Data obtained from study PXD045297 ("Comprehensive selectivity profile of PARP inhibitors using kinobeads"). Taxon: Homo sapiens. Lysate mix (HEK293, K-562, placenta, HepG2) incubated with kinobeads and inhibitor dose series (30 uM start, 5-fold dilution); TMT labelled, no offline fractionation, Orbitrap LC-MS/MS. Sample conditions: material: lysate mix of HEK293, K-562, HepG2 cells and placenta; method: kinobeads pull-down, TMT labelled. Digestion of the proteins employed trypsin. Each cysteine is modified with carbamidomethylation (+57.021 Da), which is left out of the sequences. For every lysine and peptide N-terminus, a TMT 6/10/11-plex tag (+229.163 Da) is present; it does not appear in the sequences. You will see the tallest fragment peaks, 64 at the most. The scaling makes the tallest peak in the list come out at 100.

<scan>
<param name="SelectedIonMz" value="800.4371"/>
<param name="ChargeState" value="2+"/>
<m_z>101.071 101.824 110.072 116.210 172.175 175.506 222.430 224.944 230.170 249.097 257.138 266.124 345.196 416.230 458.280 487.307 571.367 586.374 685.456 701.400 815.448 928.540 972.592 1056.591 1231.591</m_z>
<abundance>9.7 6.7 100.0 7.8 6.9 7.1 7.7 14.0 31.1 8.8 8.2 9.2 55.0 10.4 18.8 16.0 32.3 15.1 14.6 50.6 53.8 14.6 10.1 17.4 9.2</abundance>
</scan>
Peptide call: GSLVDNIQQHFL, probability 0.99
Modifications: only the fixed ones
Molecular formula: C69[13C]4H115N18[15N]O21
Calculated mass: 1598.8619 Da
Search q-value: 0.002
Protein match: Acidic fibroblast growth factor intracellular-binding protein (FIBP, O43427)
Protein positions: 153-164
Fragment matches: 416.23: y3, 487.31: b3, 586.37: b4, 701.40: b5, 815.45: b6, 928.54: b7, 1056.59: b8, 266.12: internal QH, 101.07: immonium Q, 110.07: immonium H, 230.17: tag ion